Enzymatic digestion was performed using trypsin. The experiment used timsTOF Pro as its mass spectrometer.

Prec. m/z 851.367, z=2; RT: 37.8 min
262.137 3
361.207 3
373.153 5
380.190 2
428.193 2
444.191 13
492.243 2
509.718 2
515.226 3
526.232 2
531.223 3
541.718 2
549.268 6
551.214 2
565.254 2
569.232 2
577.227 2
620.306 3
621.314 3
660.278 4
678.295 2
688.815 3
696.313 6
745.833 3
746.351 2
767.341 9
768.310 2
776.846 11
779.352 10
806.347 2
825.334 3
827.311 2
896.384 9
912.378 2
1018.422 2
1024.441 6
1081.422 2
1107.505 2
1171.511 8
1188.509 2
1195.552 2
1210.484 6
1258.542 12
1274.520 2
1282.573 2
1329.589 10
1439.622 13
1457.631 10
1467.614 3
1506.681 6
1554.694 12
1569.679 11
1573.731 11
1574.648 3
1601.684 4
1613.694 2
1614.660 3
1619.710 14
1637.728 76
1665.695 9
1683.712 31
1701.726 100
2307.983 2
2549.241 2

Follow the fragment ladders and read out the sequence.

From precursor m/z 851.367 and charge 2+, the neutral mass comes to 1700.719 Da.

Start at 19.018 (water plus a proton) and follow the y series from the C-terminus:
y2 262.137: +243.119 = a gap that could be D + K, or G + W, or R + S
y3 361.207: +99.070 = V
y4 492.243: +131.036 = M
y5 549.268: +57.025 = G
y6 620.306: +71.038 = A
y7 767.341: +147.035 = M(+15.99)
y8 896.384: +129.043 = E
y9 1024.441: +128.057 = Q
y10 1171.511: +147.070 = F
y11 1258.542: +87.031 = S
y12 1329.589: +71.047 = A
y13 1457.631: +128.042 = Q
y14 1554.694: +97.063 = P
The whole peptide (MH+) lies 147.03 above the last y ion, matching M(+15.99)

b ions: N-terminus first, starting mass one proton (1.007):
b(n) 373.153: +372.146 = a mass that would fit W + W
b(n) 444.191: +71.038 = A
b(n) 531.223: +87.032 = S
b(n) 678.295: +147.072 = F
b(n) 806.347: +128.052 = Q
b(n) 1210.484: +404.137 = a gap, left open

Reading, N- to C-terminus: M[Oxidation]PQASFQEM[Oxidation]AGMV[243.119 Da] (unresolved stretches are given as masses).

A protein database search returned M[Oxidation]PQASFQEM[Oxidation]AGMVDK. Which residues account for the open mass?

DK accounts for the 243.119 gap (calc. 243.122).
Its calculated mass is 1700.721 Da, and the precursor gives 1700.719.

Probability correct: 99%
Peak annotations:
ion	m/z
y2	262.137
y3	361.207
y4	492.243
y5	549.268
y6	620.306
y7	767.341
y8	896.384
y9	1024.441
y10	1171.511
y11	1258.542
y12	1329.589
y13	1457.631
y14	1554.694
b3	373.153
b4	444.191
b5	531.223
b6	678.295
b7	806.347
b11	1210.484
y10-CH4SO	1107.505
y13-H2O	1439.622
b4-CH4SO	380.190
b6-H2O	660.278
b9-CH4SO	1018.422
precursor	1701.726